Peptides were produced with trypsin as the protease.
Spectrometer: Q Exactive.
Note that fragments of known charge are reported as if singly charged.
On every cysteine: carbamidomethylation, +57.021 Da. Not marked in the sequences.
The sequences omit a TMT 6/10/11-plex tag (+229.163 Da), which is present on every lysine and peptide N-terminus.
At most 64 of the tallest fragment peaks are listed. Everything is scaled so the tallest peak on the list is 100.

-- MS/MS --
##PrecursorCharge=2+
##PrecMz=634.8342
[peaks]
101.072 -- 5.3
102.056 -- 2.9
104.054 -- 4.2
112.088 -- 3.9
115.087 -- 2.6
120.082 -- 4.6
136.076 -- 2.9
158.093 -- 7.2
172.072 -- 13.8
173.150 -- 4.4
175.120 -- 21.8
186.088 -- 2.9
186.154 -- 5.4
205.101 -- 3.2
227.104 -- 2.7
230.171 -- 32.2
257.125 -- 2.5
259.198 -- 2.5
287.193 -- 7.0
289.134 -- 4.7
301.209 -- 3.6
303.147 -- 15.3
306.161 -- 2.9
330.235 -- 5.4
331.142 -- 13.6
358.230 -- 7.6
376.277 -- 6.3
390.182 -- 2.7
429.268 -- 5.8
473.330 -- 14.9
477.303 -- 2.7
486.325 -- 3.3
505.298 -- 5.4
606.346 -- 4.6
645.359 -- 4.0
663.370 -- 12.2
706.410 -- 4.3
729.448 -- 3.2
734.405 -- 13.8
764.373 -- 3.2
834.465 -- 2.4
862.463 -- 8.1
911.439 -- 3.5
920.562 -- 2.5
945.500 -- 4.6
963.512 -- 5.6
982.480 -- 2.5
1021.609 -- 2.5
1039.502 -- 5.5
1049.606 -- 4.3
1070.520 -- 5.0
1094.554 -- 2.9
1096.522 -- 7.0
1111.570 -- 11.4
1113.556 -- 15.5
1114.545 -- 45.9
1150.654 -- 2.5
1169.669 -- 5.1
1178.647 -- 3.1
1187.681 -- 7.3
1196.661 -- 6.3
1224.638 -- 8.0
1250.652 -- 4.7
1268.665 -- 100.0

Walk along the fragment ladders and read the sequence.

Precursor neutral mass is 1267.654 Da (m/z 634.8342, charge state 2+).

y series (read from the C-terminus; start 19.018, water plus a proton):
y1 175.120: +156.102 = R
y2 306.161: +131.041 = M
y? 764.373: +458.212 = a gap that this step does not resolve
y? 911.439: +147.066 = F
y? 982.480: +71.041 = A
MH+ exceeds the last y ion by 286.18, corresponding to G with the terminal +229.16

b series, read from the N-terminus, starting from a proton (1.007):
b1 287.193: +286.186 = G with the terminal +229.16
b2 358.230: +71.037 = A
b3 505.298: +147.068 = F
b4 606.346: +101.048 = T
b5 663.370: +57.024 = G
b6 734.405: +71.035 = A
b7 862.463: +128.058 = Q
b8 963.512: +101.049 = T
b9 1094.554: +131.042 = M
What remains between the final b ion and the whole peptide (MH+, less water)? 156.10 = R

Result: GAFTGAQTMR, 1267.655 Da (calculated).

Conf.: 0.99
Interpreted peaks: [(101.072, "imm(Q)"), (104.054, "imm(M)"), (112.088, "imm(R-17)"), (120.082, "imm(F)"), (158.093, "y1-17"), (175.120, "y1"), (230.171, "tag ion"), (257.125, "int. GAQ"), (259.198, "a1"), (287.193, "b1"), (289.134, "y2-17"), (306.161, "y2"), (330.235, "a2"), (358.230, "b2"), (390.182, "y3-17"), (477.303, "a3"), (505.298, "b3"), (606.346, "b4"), (645.359, "b5-18"), (663.370, "b5"), (706.410, "a6"), (734.405, "b6"), (764.373, "y7"), (834.465, "a7"), (862.463, "b7"), (911.439, "y8"), (945.500, "b8-18"), (963.512, "b8"), (982.480, "y9"), (1094.554, "b9"), (1268.665, "precursor")]